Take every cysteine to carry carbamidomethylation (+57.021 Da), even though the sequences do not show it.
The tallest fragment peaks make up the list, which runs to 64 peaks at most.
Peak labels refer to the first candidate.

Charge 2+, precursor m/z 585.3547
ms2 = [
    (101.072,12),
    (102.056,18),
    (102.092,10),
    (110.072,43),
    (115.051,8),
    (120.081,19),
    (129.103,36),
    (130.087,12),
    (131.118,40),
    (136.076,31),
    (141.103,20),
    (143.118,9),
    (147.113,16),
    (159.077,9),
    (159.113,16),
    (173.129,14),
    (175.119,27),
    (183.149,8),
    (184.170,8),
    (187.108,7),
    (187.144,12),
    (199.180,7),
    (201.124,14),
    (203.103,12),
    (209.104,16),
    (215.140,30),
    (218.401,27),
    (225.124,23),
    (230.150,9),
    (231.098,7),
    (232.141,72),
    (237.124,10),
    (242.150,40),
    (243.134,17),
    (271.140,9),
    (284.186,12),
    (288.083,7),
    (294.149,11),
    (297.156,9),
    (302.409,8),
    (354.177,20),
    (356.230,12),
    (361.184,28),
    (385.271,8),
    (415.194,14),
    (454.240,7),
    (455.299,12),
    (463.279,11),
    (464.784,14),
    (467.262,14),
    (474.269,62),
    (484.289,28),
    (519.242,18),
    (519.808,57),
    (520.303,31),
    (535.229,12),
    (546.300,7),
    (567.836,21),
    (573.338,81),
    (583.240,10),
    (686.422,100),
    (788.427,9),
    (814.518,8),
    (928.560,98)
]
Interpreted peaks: y1 at 175.119, y2 at 232.141, y3 at 361.184, y4 at 474.269, y5 at 573.338, y6 at 686.422, y7 at 928.560, y7++ at 464.784, b2 at 242.150, b3 at 484.289, y8-H2O++ at 519.808, y8-NH3++ at 520.303, b2-NH3 at 225.124, b3-NH3 at 467.262, internal LE-CO at 215.140, internal LE at 243.134, internal K[+114.0429]L at 356.230, internal K[+114.0429]LV at 455.299, imm Q at 101.072, imm E at 102.056
Likeliest peptide: IQK[+114.0429]LVLEGR, probability 99%
Modified residues: a diglycine remnant of ubiquitin on K3; Molecular formula: C51H92N16O15; Bond coverage: 7 of 8; Protein match: Ran-binding protein 10 (RANBP10, Q6VN20); Neutral mass: 1168.695 Da; Residues the ladder does not order: I1-Q2

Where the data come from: Organism: Homo sapiens. Lysis in SDC buffer, reduction/alkylation, trypsin/LysC digestion; basic reversed-phase fractionation into 96 fractions concatenated into pools; K-ε-GG antibody diGly enrichment; nanoLC (50 cm C18) on Q Exactive HF-X, DDA Top12 HCD for library. Recorded for this sample: strain: U2OS; material: cells; treatment: MG132 (proteasome inhibitor); dose: 10 µM; time: 4 h; medium: DMEM with 10% fetal bovine serum; extract: diGly (K-ε-GG) antibody enrichment; fraction: pool P2. Cleaved with trypsin. Which fragmentation method? HCD.